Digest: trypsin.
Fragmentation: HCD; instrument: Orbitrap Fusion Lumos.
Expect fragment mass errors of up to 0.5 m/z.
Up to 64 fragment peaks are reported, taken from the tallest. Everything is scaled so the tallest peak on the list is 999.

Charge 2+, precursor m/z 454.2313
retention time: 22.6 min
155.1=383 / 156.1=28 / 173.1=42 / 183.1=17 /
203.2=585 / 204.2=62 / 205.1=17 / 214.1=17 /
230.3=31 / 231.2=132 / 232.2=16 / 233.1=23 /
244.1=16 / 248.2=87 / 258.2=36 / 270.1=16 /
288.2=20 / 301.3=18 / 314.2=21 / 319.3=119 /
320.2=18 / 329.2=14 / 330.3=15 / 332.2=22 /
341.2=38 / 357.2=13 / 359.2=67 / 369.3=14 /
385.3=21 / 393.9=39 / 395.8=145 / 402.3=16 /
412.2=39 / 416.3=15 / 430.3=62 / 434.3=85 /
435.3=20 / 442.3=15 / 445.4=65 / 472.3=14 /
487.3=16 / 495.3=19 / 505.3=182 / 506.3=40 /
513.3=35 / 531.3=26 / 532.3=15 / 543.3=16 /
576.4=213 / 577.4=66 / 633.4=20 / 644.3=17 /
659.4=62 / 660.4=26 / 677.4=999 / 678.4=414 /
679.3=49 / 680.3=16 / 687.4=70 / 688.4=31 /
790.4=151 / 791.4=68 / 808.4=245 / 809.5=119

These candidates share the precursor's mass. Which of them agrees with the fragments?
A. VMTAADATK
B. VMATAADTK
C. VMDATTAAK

Choice A, VMTAADATK. Looking at matched b and y ions, we get 11 for A, 7 for B and 3 for C.

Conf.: secure, 99%
Fragment assignments:
248.2,y2
319.3,y3
434.3,y4
505.3,y5
576.4,y6
677.4,y7
808.4,y8
231.2,b2
332.2,b3
230.3,y2-H2O
659.4,y7-H2O
790.4,y8-H2O
395.8,y8-H2O(2+)
314.2,b3-H2O
385.3,b4-H2O
203.2,a2
445.4,precursor-H2O(2+)
435.3,y4 iso1
506.3,y5 iso1
577.4,y6 iso1
678.4,y7 iso1
809.5,y8 iso1